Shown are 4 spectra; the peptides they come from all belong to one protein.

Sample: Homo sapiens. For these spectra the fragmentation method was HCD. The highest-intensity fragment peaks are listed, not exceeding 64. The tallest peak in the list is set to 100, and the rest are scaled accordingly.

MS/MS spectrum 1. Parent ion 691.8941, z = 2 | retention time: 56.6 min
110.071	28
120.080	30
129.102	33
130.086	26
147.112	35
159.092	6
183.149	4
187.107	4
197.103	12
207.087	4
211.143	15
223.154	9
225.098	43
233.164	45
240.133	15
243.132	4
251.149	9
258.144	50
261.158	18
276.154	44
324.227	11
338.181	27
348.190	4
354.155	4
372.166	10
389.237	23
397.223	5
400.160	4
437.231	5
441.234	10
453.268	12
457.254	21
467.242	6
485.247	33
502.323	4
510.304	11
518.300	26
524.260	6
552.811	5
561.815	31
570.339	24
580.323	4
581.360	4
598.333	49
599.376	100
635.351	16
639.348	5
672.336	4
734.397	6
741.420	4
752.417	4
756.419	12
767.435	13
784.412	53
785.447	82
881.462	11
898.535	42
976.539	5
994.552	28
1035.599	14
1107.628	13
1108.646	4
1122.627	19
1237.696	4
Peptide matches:
  LFSHLWPLIEK (confident, 99%)
Peak annotations: 147.112 -> y1, 276.154 -> y2, 389.237 -> y3, 502.323 -> y4, 599.376 -> y5, 785.447 -> y6, 898.535 -> y7, 1035.599 -> y8, 518.300 -> y8^2+, 1122.627 -> y9, 561.815 -> y9^2+, 635.351 -> y10^2+, 261.158 -> b2, 348.190 -> b3, 485.247 -> b4, 598.333 -> b5, 784.412 -> b6, 881.462 -> b7, 441.234 -> b7^2+, 994.552 -> b8, 1107.628 -> b9, 129.102 -> y1-H2O, 130.086 -> y1-NH3, 258.144 -> y2-H2O, 581.360 -> y5-H2O, 767.435 -> y6-H2O, 552.811 -> y9-H2O^2+, 467.242 -> b4-H2O, 580.323 -> b5-H2O, 976.539 -> b8-H2O, 233.164 -> a2, 457.254 -> a4, 570.339 -> a5, 756.419 -> a6, 183.149 -> int(PL-CO), 197.103 -> int(SH-CO), 207.087 -> int(SH-H2O), 211.143 -> int(PL), 223.154 -> int(HL-CO), 225.098 -> int(SH), 243.132 -> int(IE), 251.149 -> int(HL), 324.227 -> int(PLI), 338.181 -> int(SHL), 354.155 -> int(FSH-H2O), 372.166 -> int(FSH), 397.223 -> int(LWP), 437.231 -> int(HLW), 453.268 -> int(PLIE), 510.304 -> int(LWPL), 524.260 -> int(SHLW), 110.071 -> imm H, 120.080 -> imm F, 159.092 -> imm W

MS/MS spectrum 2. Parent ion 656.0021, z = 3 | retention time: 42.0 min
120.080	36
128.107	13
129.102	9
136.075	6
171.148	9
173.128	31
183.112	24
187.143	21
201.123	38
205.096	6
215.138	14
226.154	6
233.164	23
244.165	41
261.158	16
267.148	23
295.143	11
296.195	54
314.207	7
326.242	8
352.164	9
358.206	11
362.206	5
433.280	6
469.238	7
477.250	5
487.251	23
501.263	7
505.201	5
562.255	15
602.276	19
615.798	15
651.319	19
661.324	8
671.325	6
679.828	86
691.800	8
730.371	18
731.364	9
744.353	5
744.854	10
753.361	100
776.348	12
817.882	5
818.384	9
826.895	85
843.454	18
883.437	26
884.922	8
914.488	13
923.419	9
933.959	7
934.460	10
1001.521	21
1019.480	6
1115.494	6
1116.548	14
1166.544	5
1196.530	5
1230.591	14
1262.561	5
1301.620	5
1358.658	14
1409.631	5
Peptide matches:
  VTIFFGANDSALKDENPK (confident, 99%)
Peak annotations: 244.165 -> y2, 358.206 -> y3, 487.251 -> y4, 602.276 -> y5, 730.371 -> y6, 843.454 -> y7, 914.488 -> y8, 1001.521 -> y9, 501.263 -> y9^2+, 1116.548 -> y10, 1230.591 -> y11, 615.798 -> y11^2+, 1301.620 -> y12, 651.319 -> y12^2+, 1358.658 -> y13, 679.828 -> y13^2+, 753.361 -> y14^2+, 826.895 -> y15^2+, 883.437 -> y16^2+, 933.959 -> y17^2+, 201.123 -> b2, 314.207 -> b3, 129.102 -> y1-H2O, 226.154 -> y2-H2O, 469.238 -> y4-H2O, 744.353 -> y14-H2O^2+, 744.854 -> y14-NH3^2+, 818.384 -> y15-NH3^2+, 183.112 -> b2-H2O, 296.195 -> b3-H2O, 731.364 -> b14-H2O^2+, 173.128 -> a2, 187.143 -> int(TI-CO), 205.096 -> int(FG), 215.138 -> int(TI), 233.164 -> int(IF-CO), 261.158 -> int(IF), 267.148 -> int(FF-CO), 295.143 -> int(FF), 352.164 -> int(FFG), 362.206 -> int(TIF), 120.080 -> imm F, 934.460 -> y17^2+ isotope

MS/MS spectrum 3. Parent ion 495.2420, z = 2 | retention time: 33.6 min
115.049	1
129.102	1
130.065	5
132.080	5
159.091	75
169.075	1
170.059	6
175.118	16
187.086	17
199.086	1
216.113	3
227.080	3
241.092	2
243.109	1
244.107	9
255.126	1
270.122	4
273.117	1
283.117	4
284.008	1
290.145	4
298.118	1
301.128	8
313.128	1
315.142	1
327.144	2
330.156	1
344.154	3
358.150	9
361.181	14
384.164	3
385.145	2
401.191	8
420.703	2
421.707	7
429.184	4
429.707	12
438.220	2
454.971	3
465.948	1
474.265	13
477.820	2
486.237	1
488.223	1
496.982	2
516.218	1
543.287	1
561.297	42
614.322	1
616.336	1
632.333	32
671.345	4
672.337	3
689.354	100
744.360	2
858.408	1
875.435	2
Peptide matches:
  GGWGASLADR (confident, 99%)
Peak annotations: 175.118 -> y1, 290.145 -> y2, 361.181 -> y3, 474.265 -> y4, 561.297 -> y5, 632.333 -> y6, 689.354 -> y7, 875.435 -> y8, 438.220 -> y8^2+, 115.049 -> b2, 301.128 -> b3, 358.150 -> b4, 429.184 -> b5, 516.218 -> b6, 273.117 -> y2-NH3, 344.154 -> y3-NH3, 543.287 -> y5-H2O, 614.322 -> y6-H2O, 671.345 -> y7-H2O, 858.408 -> y8-NH3, 429.707 -> y8-NH3^2+, 283.117 -> b3-H2O, 330.156 -> a4, 401.191 -> a5, 488.223 -> a6, 486.237 -> prec-H2O^2+, 216.113 -> int(GW-CO), 244.107 -> int(GW), 315.142 -> int(WGA), 159.091 -> imm W

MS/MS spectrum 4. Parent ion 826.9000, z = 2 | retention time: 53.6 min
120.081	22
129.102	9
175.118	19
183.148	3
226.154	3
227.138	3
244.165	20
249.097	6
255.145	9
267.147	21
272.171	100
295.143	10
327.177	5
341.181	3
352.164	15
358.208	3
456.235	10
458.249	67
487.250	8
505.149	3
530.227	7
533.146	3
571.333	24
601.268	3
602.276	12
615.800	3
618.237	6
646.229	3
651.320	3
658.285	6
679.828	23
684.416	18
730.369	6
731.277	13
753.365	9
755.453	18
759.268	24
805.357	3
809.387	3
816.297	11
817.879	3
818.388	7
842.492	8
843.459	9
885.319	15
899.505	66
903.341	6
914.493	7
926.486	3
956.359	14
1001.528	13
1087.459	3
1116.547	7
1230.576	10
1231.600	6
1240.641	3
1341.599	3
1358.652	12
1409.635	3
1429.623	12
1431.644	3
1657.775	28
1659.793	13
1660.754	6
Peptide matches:
  FFGANDSALKDENPK (confident, 99%)
Peak annotations: 244.165 -> y2, 358.208 -> y3, 487.250 -> y4, 602.276 -> y5, 730.369 -> y6, 843.459 -> y7, 914.493 -> y8, 1001.528 -> y9, 1116.547 -> y10, 615.800 -> y11^2+, 651.320 -> y12^2+, 1358.652 -> y13, 679.828 -> y13^2+, 753.365 -> y14^2+, 295.143 -> b2, 352.164 -> b3, 1409.635 -> b13, 129.102 -> y1-H2O, 226.154 -> y2-H2O, 227.138 -> y2-NH3, 341.181 -> y3-NH3, 267.147 -> a2, 818.388 -> prec-NH3^2+, 120.081 -> imm F

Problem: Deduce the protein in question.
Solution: Isoamyl acetate-hydrolyzing esterase 1 homolog (IAH1, Q2TAA2).

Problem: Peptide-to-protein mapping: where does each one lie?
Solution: GGWGASLADR (33-42), VTIFFGANDSALKDENPK (82-99), FFGANDSALKDENPK (85-99), LFSHLWPLIEK (208-218).

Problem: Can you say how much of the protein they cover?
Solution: 16% of the protein: 39 of 248 residues.